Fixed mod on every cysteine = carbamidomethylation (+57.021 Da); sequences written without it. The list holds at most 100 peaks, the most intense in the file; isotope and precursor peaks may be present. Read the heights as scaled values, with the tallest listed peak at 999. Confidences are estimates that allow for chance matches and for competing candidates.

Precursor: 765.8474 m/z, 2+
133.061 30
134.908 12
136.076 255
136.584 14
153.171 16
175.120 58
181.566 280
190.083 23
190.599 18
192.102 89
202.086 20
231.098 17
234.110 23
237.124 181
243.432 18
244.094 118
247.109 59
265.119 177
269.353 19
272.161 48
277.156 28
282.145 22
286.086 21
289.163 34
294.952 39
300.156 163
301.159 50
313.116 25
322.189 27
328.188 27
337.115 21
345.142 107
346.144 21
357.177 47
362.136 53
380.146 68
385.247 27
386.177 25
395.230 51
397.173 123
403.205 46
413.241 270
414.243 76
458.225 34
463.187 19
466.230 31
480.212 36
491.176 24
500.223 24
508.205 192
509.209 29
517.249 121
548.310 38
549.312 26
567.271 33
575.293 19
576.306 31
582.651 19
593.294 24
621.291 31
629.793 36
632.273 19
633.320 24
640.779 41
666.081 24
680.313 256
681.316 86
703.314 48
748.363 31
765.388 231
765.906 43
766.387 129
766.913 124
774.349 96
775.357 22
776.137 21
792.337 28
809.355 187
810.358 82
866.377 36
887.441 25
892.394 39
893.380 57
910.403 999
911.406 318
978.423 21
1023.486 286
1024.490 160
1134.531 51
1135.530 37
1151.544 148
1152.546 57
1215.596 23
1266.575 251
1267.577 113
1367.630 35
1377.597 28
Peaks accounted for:
y(7)	910.40
y(7) isotope	911.41
y(8)	1023.49
y(5)	680.31
Y immonium	136.08
y(10)	1266.58
b(4)	508.21
y(6)	809.36
a(2)	237.12
b(2)	265.12
y(8) isotope	1024.49
y(9)	1151.54
y(4)	517.25
int. DQ	244.09
y(10) isotope	1267.58
int. TDQ	345.14
y(5) isotope	681.32
y(6) isotope	810.36
b(3)	380.15
b(2)-H2O	247.11
y(1)	175.12
y(7)-NH3	893.38
y(9) isotope	1152.55
b(3)-H2O	362.14
int. DQI	357.18
y(3)	403.21
y(7)-H2O	892.39
a(4)	480.21
y(11)	1367.63
int. TDQI	458.23
y(2)	289.16
y(9)-H2O 2+	567.27
b(5)	621.29
b(4) isotope	509.21
y(6)-NH3	792.34
y(3)-NH3	386.18
b(4)-NH3	491.18
a(5)	593.29
y(4)-NH3	500.22
int. TDQ isotope	346.14
int. TE	231.10
Plausible peptides: {"YTDQITEYNNNR": "99%"}
Mods: none
Calculated monoisotopic mass: 1529.6746 Da
Backbone bonds with an ion: 11 of 11
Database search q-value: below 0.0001
Protein match: tRNA ligase (TRL1, P09880)
Protein positions: 698-709
Observed mass: 1529.680 Da
Order not fixed by the main ion series: none

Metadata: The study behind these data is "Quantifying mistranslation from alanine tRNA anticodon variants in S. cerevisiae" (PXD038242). Sample from Saccharomyces cerevisiae. Sample details: material: cells; medium: medium lacking leucine and uracil. Proteins were cut into peptides with trypsin. Instrument used: Orbitrap Eclipse. Fragmentation used: HCD.